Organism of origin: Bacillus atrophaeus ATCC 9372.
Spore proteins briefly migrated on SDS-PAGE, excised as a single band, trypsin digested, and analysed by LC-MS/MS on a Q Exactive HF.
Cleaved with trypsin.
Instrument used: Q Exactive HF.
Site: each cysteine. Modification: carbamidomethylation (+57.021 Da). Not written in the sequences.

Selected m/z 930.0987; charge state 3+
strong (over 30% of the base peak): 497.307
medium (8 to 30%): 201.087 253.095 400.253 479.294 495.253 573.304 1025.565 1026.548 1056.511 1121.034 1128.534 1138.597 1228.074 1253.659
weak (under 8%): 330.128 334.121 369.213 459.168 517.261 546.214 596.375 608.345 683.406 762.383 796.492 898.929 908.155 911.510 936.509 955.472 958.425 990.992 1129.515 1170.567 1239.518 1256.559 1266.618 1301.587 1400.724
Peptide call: WM(ox)DVEMALASDEKQSDNTIINSFK 0.99
Precursor error: +0.4 ppm
Matched intensity: 24%
From protein: Spore membrane component (BATR1942_09340, A0ABM5LYI6)
Residues: 160-183
Order not fixed by the main ion series: A9-D11, E12-K13, Q14-D16, N17-I20, N21-K24
Peak identities: b2+ 334.121, y4+ 495.253, y9-H2O++ 517.261, y13++ 762.383, y16++ 898.929, y8+ 936.509, y17++ 955.472, y18++ 990.992, y19++ 1056.511, y20++ 1121.034, y21++ 1170.567, y22++ 1228.074, y11+ 1266.618, y23++ 1301.587
Another precursor seems to contribute: AEEEFDLNDLSVPPGVK, charge 2, m/z 929.96; its peaks: b2+ 201.087, b3+ 330.128, y4+ 400.253, b4+ 459.168, y5+ 497.307, y6+ 596.375, y7+ 683.406, y8+ 796.492, y9+ 911.510, y12+ 1253.659